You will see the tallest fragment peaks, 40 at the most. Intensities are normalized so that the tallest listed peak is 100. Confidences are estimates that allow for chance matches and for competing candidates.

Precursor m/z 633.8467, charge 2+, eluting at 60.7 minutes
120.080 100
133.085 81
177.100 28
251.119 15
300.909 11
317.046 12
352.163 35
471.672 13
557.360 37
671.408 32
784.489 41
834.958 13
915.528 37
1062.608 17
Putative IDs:
#1 GFFMINPISLK [99%]
Chemical formula: C61H95N13O14S | Bonds covered: 5 of 10 | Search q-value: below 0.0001 | Protein's organism: Caenorhabditis elegans | Neutral mass: 1265.679 Da
Fragment ions:
120.080 100 immonium F
133.085 81 n/a
177.100 28 a2
251.119 15 n/a
300.909 11 n/a
317.046 12 n/a
352.163 35 b3
471.672 13 n/a
557.360 37 y5
671.408 32 y6
784.489 41 y7
834.958 13 n/a
915.528 37 y8
1062.608 17 y9

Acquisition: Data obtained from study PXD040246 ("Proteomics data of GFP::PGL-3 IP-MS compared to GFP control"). The sample comes from Caenorhabditis elegans. The sample: material: embryos; treatment: heat stress (26 °C); extract: GFP-Trap immunoprecipitation. Peptides were produced with trypsin as the protease. Recorded with HCD fragmentation (instrument: Orbitrap Exploris 480).